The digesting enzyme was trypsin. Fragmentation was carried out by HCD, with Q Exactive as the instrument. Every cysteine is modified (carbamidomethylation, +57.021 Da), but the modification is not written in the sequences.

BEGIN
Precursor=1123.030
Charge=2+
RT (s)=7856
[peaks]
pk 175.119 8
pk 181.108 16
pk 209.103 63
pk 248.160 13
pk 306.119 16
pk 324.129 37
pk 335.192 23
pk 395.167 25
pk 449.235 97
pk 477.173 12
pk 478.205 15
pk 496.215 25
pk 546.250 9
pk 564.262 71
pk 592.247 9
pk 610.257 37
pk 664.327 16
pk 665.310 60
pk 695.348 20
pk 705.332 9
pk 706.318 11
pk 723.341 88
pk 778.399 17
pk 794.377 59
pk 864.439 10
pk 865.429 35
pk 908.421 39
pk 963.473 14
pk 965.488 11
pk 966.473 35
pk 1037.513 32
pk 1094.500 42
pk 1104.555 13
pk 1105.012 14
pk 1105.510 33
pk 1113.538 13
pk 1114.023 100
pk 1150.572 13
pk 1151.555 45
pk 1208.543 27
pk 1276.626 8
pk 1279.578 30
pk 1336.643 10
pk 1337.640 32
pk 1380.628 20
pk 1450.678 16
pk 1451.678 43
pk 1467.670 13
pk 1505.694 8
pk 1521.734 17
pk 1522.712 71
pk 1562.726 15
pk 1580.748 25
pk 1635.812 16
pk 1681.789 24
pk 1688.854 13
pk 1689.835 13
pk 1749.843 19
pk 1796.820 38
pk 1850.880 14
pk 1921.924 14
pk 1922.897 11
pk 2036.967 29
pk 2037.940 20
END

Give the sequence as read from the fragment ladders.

The precursor appears at m/z 1123.030 with charge 2+; its neutral mass is 2244.045 Da.

y series from the C-terminal end, starting value H2O + H+ (19.018):
y2 248.160: +229.142 = a gap (could be K + T, in either order)
y3 335.192: +87.032 = S
y4 449.235: +114.043 = N
y5 564.262: +115.027 = a gap consistent with D
y6 665.310: +101.048 = T
y7 778.399: +113.089 = L/I
y8 865.429: +87.030 = S
y9 966.473: +101.044 = T
y10 1037.513: +71.040 = A
y11 1151.555: +114.042 = N
y12 1337.640: +186.085 = W
y13 1451.678: +114.038 = N
y14 1522.712: +71.034 = A
y16 1749.843: +227.131 = a gap (could be A + R, or L/I + N, or Q + V, in either order)
y17 1850.880: +101.037 = T
y18 1921.924: +71.044 = A
y19 2036.967: +115.043 = D
Mass difference, last y ion to MH+: 208.09 = a gap (could be A + H, in either order)

Stepping through the b ions from the N-terminus, beginning from a proton (1.007):
b2 209.103: +208.096 = a gap (could be A + H, in either order)
b3 324.129: +115.026 = D
b4 395.167: +71.038 = A
b5 496.215: +101.048 = T
b6 610.257: +114.042 = N
b7 723.341: +113.084 = L/I
b8 794.377: +71.036 = A
b9 908.421: +114.044 = N
b10 1094.500: +186.079 = W
b11 1208.543: +114.043 = N
b12 1279.578: +71.035 = A
b13 1380.628: +101.050 = T
b14 1467.670: +87.042 = S
b15 1580.748: +113.078 = L/I
b16 1681.789: +101.041 = T
b17 1796.820: +115.031 = a gap consistent with D

Putting the steps together: (208.096 Da)DATNLANWNATSLT(115.031 Da)NS(229.142 Da). This is not a full sequence. Read L as L or I.

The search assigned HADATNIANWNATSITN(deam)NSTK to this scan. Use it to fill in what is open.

208.096: HA, 208.096 by calculation
115.031: N(deam), 115.027 by calculation
229.142: TK, 229.143 by calculation
Peptide mass: 2244.041 Da (calculated).

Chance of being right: 98%
Labelled peaks: 1114.023 -> prec-H2O++, 449.235 -> y4+, 723.341 -> b7+, 1522.712 -> y14+, 564.262 -> y5+, 209.103 -> b2+, 665.310 -> y6+, 794.377 -> b8+, 1151.555 -> y11+, 1451.678 -> y13+, 1094.500 -> b10+, 908.421 -> b9+, 1796.820 -> b17+, 324.129 -> b3+, 610.257 -> b6+, 865.429 -> y8+, 966.473 -> y9+, 1337.640 -> y12+, 1037.513 -> y10+, 1279.578 -> b12+, 2036.967 -> y19+, 1208.543 -> b11+, 395.167 -> b4+, 496.215 -> b5+, 1580.748 -> b15+, 1681.789 -> b16+, 335.192 -> y3+, 1380.628 -> b13+, 695.348 -> a7+, 1749.843 -> y16+, 778.399 -> y7+, 181.108 -> a2+, 306.119 -> b3-H2O+, 1562.726 -> b15-H2O+, 478.205 -> b5-H2O+, 1921.924 -> y18+, 1850.880 -> y17+, 1467.670 -> b14+, 248.160 -> y2+, 706.318 -> b7-NH3+, 705.332 -> b7-H2O+, 592.247 -> b6-H2O+, 546.250 -> y5-H2O+, 1505.694 -> y14-NH3+